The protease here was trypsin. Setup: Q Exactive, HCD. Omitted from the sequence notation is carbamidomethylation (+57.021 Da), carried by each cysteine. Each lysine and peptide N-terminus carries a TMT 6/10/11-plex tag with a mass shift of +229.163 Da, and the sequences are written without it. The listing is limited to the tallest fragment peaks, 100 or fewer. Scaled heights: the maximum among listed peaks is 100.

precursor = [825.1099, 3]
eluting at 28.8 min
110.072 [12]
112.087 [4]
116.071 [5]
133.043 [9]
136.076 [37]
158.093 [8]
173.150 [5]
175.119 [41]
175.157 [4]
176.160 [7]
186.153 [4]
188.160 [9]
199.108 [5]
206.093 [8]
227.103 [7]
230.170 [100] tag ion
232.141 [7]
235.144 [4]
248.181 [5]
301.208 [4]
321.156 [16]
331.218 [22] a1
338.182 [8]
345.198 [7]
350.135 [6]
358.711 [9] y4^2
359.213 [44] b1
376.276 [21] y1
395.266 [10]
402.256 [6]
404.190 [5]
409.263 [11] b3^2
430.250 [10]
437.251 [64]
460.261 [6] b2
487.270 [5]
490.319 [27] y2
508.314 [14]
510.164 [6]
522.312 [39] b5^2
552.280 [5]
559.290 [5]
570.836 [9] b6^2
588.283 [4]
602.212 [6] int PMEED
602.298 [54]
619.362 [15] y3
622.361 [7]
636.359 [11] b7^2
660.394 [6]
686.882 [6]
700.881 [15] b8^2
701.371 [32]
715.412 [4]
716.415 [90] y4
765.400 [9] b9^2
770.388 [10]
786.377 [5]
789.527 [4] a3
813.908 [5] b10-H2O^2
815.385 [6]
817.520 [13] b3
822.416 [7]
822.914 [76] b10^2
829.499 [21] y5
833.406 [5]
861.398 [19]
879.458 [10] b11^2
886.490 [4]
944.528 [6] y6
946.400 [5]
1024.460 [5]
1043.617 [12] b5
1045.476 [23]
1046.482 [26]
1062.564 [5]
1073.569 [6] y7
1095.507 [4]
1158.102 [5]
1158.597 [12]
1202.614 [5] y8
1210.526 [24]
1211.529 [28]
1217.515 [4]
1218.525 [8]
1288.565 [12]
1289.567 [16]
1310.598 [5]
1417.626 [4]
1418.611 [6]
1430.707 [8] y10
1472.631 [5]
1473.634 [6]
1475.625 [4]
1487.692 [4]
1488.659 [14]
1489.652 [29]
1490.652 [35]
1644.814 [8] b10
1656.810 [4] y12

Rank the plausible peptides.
{"ETKPEPMEEDLPENK": "99%"}
Probable co-eluting peptide: EAGDVCYADVYR/2 at m/z 823.89, with y1 175.12, y2 338.18, b2 430.25, y3 437.25, b3 487.27, y4 552.28, b4 602.30, b5 701.37, y6 786.38, b6 861.40, b7 1024.46, y8 1045.48, b9 1210.53, y11 1288.57